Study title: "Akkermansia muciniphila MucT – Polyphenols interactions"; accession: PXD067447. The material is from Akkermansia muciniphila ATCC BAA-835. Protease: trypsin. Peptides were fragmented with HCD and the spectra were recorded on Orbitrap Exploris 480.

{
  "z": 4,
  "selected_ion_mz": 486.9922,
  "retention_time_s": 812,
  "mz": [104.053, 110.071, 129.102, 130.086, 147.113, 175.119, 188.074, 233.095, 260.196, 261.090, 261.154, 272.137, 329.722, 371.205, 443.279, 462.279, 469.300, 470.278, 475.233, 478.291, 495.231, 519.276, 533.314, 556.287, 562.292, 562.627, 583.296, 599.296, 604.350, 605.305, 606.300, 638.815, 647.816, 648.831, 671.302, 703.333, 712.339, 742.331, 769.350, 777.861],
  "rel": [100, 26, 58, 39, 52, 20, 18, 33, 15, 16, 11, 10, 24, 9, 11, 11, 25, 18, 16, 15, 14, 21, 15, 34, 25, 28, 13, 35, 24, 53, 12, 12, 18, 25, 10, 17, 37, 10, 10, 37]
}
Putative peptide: MEEMKARQEAHAAAMIK 0.99
Calculated monoisotopic mass: 1943.9380 Da
Intensity explained: 61%
Neutral mass: 1943.940 Da
Residues the ladder does not order: M4-A10
Annotated peaks:
- y1, 147.113
- y2, 260.196
- y4, 462.279
- y5, 533.314
- y6, 604.350
- y7++, 371.205
- y14+++, 519.276
- y15+++, 562.292
- y16+++, 605.305
- b2, 261.090
- b11++, 671.302
- b13+++, 495.231
- b14++, 777.861
- y1-H2O, 129.102
- y1-NH3, 130.086
- b14-NH3++, 769.350
- a2, 233.095
- immonium M, 104.053
- immonium H, 110.071
- y15+++ 13C, 562.627